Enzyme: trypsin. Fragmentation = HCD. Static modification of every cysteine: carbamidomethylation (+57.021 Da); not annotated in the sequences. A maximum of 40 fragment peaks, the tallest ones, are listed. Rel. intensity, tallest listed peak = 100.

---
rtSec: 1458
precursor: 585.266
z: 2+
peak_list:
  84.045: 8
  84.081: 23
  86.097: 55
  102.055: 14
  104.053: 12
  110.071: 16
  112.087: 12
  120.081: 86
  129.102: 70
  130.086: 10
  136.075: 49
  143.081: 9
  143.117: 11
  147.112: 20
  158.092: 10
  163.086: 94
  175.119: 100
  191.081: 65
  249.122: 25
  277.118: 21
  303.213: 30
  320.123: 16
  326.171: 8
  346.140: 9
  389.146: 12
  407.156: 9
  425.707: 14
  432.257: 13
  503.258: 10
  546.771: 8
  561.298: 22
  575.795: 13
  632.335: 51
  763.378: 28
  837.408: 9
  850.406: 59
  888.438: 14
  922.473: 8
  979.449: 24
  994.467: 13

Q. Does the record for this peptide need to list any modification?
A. Yes, list carbamylation on the N-terminus.

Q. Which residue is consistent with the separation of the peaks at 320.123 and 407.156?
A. gap=87.033; residue=serine (S); residue mass=87.032

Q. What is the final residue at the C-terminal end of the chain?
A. Arginine [R].

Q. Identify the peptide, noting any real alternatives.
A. (+43.01)-FESMAEEKR
Reliability: very high, 99%
Could also be: n/a

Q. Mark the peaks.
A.
175.119: y1
303.213: y2
432.257: y3
561.298: y4
632.335: y5
763.378: y6
850.406: y7
425.707: y7++
979.449: y8
191.081: b1
320.123: b2
407.156: b3
158.092: y1-NH3
389.146: b3-H2O
163.086: a1
84.045: imm(E-H2O)
84.081: imm(K-NH3)
102.055: imm(E)
104.053: imm(M)
112.087: imm(R-NH3)
120.081: imm(F)

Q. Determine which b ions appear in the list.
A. b1, b2 and b3.

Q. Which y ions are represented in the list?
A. y1, y2, y3, y4, y5, y6, y7 and y8.

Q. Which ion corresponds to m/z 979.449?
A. m/z 979.449 is y8: the last 8 residues (ESMAEEKR), charge 1+.

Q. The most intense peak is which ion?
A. The signal at m/z 175.119 corresponds to y1, namely the last residue (R), charge 1+.